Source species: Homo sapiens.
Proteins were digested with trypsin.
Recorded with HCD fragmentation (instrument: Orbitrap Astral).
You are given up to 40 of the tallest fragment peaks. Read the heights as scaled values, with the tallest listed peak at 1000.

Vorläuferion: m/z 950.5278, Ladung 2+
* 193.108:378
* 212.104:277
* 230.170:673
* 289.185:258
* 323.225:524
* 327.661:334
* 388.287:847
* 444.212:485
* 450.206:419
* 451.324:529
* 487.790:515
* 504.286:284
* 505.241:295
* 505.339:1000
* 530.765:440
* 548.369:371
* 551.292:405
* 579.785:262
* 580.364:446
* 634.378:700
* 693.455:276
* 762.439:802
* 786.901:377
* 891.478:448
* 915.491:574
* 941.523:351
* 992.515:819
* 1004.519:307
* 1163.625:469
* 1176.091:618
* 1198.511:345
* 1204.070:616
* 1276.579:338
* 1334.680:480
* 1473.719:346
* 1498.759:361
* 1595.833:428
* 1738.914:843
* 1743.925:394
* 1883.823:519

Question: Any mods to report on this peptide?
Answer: Yes, the peptide bears a TMTpro tag on the N-terminus and a TMTpro tag on K11.

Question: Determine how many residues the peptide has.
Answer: It has 11 residues.

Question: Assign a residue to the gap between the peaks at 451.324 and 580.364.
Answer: A residue mass of 129.043, that of glutamate (E), matches the observed gap of 129.040.

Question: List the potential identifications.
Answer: {"(tmtpro)-SLEQETSQLEK(tmtpro)": 0.99}

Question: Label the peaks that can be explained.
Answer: 505.339 = b2 | 992.515 = b6 | 762.439 = b4 | 634.378 = b3 | 451.324 = y1 | 891.478 = b5 | 580.364 = y2 | 941.523 = parent-H2O++ | 693.455 = y3

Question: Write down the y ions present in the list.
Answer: y1, y2 and y3.

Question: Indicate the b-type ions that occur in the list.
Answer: b2, b3, b4, b5 and b6.

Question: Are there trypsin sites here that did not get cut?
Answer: There are none.

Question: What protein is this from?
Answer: Girdin (CCDC88A, Q3V6T2), residues 819 to 829.